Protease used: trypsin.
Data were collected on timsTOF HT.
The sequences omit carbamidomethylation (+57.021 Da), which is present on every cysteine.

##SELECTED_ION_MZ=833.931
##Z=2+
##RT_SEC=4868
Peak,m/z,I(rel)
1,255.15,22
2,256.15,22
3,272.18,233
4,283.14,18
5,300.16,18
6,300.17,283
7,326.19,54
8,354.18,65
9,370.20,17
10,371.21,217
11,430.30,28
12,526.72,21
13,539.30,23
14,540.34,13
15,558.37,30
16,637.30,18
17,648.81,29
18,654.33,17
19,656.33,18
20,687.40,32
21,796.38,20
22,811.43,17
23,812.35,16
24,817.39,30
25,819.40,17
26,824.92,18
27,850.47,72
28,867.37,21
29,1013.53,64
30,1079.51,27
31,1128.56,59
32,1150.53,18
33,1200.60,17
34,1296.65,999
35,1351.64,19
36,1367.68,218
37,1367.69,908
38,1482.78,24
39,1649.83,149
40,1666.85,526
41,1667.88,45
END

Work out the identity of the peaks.
y4 430.30, y5 558.37, y6 687.40, y7 850.47, y8 1013.53, y9 1128.56, y11 1296.65, y11++ 648.81, y12 1367.68, b2 300.17, b3 371.21, b5 539.30, b6 654.33, b7 817.39, a2 272.18, prec-H2O++ 824.92, prec 1666.85

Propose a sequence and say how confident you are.
WIAPADYYEQLVAK
Match probability: 0.99

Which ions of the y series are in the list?
y4, y5, y6, y7, y8, y9, y11 and y12.

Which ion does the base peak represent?
m/z 1296.65 is due to y11, that is, the last 11 residues (PADYYEQLVAK), charge 1+.